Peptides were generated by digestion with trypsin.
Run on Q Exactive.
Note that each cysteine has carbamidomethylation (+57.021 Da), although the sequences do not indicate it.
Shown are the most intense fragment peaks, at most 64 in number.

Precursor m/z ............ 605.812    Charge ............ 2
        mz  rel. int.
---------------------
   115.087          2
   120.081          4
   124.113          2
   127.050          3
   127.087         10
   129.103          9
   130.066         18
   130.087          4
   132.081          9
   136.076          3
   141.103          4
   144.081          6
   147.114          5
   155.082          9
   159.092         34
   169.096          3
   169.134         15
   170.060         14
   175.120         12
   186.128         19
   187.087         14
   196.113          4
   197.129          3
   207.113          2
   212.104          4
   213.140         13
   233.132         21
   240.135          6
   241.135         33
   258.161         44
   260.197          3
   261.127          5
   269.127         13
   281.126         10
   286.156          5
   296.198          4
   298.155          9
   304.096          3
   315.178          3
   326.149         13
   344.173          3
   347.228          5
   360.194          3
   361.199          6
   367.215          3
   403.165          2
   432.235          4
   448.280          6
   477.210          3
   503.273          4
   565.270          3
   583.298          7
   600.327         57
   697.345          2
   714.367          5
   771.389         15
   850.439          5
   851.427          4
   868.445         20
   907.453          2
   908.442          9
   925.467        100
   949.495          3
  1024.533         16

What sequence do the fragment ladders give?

Since the precursor at m/z 605.812 has charge 2+, its neutral mass is 1209.609 Da.

The y ions, taken from the C-terminus, build up from water plus a proton (19.018):
y1 175.120: +156.102 = R
y2 361.199: +186.079 = W
y3 432.235: +71.036 = A
y4 503.273: +71.038 = A
y5 600.327: +97.054 = P
y6 714.367: +114.040 = N
y7 771.389: +57.022 = G
y8 868.445: +97.056 = P
y9 925.467: +57.022 = G
y10 1024.533: +99.066 = V
Step from the final y ion to the whole peptide (MH+): 186.08 = W

The matching sequence is WVGPGNPAAWR, which has a calculated mass of 1209.604 Da.

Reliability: secure
Ion assignments: 127.087 (int. GP-28) | 141.103 (int. PA-28) | 155.082 (int. GP) | 159.092 (W immonium) | 169.096 (int. PA) | 175.120 (y1) | 212.104 (int. NP) | 240.135 (int. PAA) | 258.161 (a2) | 269.127 (int. PGN) | 286.156 (b2) | 315.178 (a3) | 326.149 (int. GPGN) | 344.173 (y2-17) | 361.199 (y2) | 432.235 (y3) | 503.273 (y4) | 583.298 (y5-17) | 600.327 (y5) | 697.345 (y6-17) | 714.367 (y6) | 771.389 (y7) | 868.445 (y8) | 908.442 (y9-17) | 925.467 (y9) | 1024.533 (y10)